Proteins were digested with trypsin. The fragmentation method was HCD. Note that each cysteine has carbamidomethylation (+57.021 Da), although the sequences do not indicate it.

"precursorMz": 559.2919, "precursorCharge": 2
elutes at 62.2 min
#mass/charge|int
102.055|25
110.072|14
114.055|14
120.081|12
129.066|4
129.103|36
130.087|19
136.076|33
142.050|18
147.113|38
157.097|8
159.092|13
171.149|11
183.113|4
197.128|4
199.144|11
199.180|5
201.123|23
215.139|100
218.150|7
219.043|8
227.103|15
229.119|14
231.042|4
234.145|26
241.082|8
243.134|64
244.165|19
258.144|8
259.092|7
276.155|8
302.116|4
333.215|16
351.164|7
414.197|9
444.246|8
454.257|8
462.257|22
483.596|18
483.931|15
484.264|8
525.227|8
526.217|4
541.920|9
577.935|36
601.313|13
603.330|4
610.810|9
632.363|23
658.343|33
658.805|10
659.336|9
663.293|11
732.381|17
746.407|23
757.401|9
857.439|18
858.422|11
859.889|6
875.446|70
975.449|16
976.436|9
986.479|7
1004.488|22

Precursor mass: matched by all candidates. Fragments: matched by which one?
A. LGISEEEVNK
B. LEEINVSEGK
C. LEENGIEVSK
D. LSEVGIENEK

The answer is C, LEENGIEVSK. b and y ions matched: 3 for A, 5 for B, 9 for C and 4 for D.

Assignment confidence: near certain
Peak annotations: imm(E) 102.055, y(1)-H2O 129.103, y(1)-NH3 130.087, y(1) 147.113, int EV-CO 201.123, a(2) 215.139, int EV 229.119, y(2) 234.145, int EE-H2O 241.082, b(2) 243.134, int EE 259.092, y(3) 333.215, int ENGI 414.197, y(4)-H2O 444.246, y(4) 462.257, b(5)-H2O 525.227, b(5)-NH3 526.217, y(6) 632.363, y(7) 746.407, y(8)-H2O 857.439, y(8)-NH3 858.422, y(8) 875.446, y(9)-H2O 986.479, y(9) 1004.488